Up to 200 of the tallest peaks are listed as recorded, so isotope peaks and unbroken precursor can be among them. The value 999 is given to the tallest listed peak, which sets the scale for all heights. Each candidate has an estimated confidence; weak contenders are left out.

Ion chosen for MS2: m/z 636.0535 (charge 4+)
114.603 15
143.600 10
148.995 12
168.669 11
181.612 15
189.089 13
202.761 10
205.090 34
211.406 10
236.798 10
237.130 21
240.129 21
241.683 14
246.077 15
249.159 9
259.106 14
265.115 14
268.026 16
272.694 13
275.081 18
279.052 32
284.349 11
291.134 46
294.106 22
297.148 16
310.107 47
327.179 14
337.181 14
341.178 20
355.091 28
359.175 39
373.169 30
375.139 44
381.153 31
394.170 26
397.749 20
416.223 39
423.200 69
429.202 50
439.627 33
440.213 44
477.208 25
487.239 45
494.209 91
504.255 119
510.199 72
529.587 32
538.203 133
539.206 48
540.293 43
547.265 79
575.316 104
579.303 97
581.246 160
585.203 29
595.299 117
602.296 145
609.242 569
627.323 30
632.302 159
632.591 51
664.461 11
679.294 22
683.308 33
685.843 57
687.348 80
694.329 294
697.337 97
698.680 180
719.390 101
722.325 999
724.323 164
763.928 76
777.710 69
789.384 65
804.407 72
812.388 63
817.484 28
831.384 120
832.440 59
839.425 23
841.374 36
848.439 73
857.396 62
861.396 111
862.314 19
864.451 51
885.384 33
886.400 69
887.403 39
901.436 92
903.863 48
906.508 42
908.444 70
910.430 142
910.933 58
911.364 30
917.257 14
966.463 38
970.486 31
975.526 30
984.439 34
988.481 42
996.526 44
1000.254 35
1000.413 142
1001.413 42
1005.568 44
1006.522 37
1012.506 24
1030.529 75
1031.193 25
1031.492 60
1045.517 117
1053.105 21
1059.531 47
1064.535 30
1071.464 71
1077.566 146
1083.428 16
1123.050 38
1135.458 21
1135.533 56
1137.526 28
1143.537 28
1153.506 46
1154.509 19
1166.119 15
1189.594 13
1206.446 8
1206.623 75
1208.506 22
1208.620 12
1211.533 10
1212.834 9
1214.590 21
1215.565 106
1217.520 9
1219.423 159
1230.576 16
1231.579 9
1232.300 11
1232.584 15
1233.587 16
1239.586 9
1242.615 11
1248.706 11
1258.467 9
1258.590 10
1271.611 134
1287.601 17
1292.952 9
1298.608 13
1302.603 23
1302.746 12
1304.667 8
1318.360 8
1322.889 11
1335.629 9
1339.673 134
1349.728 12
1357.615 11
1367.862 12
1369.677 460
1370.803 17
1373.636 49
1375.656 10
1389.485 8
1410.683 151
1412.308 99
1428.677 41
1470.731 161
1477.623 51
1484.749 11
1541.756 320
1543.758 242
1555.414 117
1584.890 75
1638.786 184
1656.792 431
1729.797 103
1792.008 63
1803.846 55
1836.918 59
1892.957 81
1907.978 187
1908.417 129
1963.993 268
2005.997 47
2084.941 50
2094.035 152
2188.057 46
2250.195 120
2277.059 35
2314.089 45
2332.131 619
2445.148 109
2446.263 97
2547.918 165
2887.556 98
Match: DCRYALYDATYETKESKKEDL (confident)
Modifications: none
Calculated mass: 2540.1741 Da
Precursor mass error: +4.2 ppm
Matched intensity: 37%
Backbone bonds with an ion: 13 of 20
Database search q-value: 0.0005
Fragment matches: 373.169 int KED, 375.139 b3, 487.239 y4-NH3, 504.255 y4, 538.203 b4, 539.206 b4 isotope, 581.246 a5, 595.299 y10-NH3^2+, 609.242 b5, 694.329 a6, 719.390 y6, 722.325 b6, 848.439 y7, 857.396 a7, 885.384 b7, 901.436 y15-H2O^2+, 910.430 y15^2+, 910.933 y15^2+ isotope, 1000.413 b8, 1001.413 b8 isotope, 1071.464 b9, 1077.566 y9, 1189.594 y10-NH3, 1206.623 y10, 1369.677 y11, 1470.731 y12, 1541.756 y13, 1638.786 y14-H2O, 1656.792 y14, 2277.059 b19-H2O

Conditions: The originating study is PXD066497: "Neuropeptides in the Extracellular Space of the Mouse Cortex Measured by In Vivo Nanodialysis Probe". Organism: Mus musculus. Dialysate: collected in capillaries, C18 ZipTip cleanup. Tissue: three-step extraction (water, acidified acetone, 0.25% formic acid). nanoElute C18 column (75 µm x 150 mm), 0.1% formic acid/acetonitrile gradient, timsTOF Pro, DDA-PASEF or PRM-PASEF. These peptides were analyzed without prior protease digestion. The mass spectrometer was timsTOF Pro.